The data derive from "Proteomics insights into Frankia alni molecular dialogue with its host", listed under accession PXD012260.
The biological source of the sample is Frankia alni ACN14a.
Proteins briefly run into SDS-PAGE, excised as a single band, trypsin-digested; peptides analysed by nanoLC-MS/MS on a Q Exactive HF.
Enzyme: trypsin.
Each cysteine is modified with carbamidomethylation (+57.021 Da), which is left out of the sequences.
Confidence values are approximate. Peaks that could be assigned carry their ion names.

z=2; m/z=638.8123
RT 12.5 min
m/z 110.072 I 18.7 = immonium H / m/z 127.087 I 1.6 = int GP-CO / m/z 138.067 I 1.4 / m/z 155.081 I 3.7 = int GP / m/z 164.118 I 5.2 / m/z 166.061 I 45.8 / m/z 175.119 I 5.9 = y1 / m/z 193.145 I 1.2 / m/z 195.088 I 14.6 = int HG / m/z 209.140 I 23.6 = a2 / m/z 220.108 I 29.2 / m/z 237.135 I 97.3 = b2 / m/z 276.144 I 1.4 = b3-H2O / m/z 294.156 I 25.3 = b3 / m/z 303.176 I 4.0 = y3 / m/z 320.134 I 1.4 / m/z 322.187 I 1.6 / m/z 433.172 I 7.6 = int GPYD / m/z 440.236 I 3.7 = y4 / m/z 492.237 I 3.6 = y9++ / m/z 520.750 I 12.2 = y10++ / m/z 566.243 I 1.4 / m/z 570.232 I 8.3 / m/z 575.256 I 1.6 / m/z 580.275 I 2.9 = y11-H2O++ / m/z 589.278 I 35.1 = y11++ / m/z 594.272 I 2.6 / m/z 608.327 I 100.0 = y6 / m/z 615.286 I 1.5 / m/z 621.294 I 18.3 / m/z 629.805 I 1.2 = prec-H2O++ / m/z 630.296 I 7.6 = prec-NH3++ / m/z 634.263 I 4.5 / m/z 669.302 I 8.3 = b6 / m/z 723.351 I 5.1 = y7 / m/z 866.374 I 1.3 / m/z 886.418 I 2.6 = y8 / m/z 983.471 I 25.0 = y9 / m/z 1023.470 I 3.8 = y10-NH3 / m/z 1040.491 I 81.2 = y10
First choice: VHGPYDPAHGAR
Confidence: very strong, 99%
Elemental formula: C56H81N19O16
Share of listed intensity explained: 80%
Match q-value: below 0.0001
From protein: Isoamylase (iam, Q0RNW9)
Residues: 100-111
Taxon: Frankia alni
Stretches of unproven order: P7-A8, G10-A11